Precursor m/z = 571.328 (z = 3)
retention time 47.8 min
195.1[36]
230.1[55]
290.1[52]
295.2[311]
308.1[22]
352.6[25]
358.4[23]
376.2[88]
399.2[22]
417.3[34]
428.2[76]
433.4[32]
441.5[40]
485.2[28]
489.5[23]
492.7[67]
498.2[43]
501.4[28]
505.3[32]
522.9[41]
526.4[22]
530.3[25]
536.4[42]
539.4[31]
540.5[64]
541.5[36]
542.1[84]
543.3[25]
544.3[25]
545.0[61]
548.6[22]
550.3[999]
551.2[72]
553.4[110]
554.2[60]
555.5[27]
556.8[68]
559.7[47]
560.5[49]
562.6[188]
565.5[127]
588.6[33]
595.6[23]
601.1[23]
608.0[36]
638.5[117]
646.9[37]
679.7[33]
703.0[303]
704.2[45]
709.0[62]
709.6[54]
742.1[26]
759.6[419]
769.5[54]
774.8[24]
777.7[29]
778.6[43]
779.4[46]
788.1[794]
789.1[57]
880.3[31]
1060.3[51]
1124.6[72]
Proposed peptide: HGIEYQEK(tmt)PLLR
Probability: 0.99
Modifications: a TMT 6/10/11-plex tag on K8; Formula: C75[13C]4H127N20[15N]O21; Calculated mass: 1710.9620 Da; Matched intensity: 36%; Bonds covered: 7 of 11; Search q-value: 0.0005; From protein: Acyl-CoA 6-desaturase (FADS2, O95864); Protein positions: 410-421; Species: Homo sapiens; Neutral mass: 1710.962 Da
Fragment annotation: 788.1 = y11++, 759.6 = y10++, 703.0 = y9++, 565.5 = precursor-H2O+++, 638.5 = y8++, 556.8 = y7++, 769.5 = b11++, 290.1 = b3-H2O+, 498.2 = y4+, 195.1 = b2+, 608.0 = b8++, 308.1 = b3+

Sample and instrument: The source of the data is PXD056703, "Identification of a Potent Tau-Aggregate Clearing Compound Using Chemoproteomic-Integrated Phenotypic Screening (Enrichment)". Sampled organism(s): Homo sapiens. The sample: strain: SH-SY5Y; material: cell lysate; extract: streptavidin enrichment of probe-labelled proteins. Protease: trypsin. For these measurements the instrument was Orbitrap Fusion Lumos and fragmentation was done by CID. Fragment m/z values are accurate only to about 0.5.